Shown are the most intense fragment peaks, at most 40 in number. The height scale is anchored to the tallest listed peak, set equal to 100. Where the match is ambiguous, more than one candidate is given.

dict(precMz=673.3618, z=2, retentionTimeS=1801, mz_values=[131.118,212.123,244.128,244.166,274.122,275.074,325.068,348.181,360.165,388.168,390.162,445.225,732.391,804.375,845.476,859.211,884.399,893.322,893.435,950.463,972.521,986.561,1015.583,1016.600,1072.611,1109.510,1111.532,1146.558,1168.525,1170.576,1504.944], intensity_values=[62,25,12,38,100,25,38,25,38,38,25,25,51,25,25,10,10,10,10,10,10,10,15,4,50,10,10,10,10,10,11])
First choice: LC(+57.02)GGILPEYVPK (0.99)
Molecular formula: C62H100N14O17S
Theoretical neutral mass: 1344.7112 Da
Error: -1.6 ppm
Share of listed intensity explained: 42%
Backbone bonds with an ion: 6 of 11
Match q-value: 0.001
From protein: Uncharacterized protein LOC101498444 (LOC101498444, A0A3Q7YE92)
Location: 196-207
Organism: Cicer arietinum
Measured neutral mass: 1344.709 Da
Residues whose order the peaks leave open: L1-C2, P7-V10, P11-K12
Interpreted peaks:
- 244.166: y2
- 274.122: b2
- 388.168: b4
- 732.391: y6
- 845.476: y7
- 1015.583: y9
- 1072.611: y10

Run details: The sample was prepared from Cicer arietinum. The sample was digested using trypsin. Source instrument: TripleTOF 6600.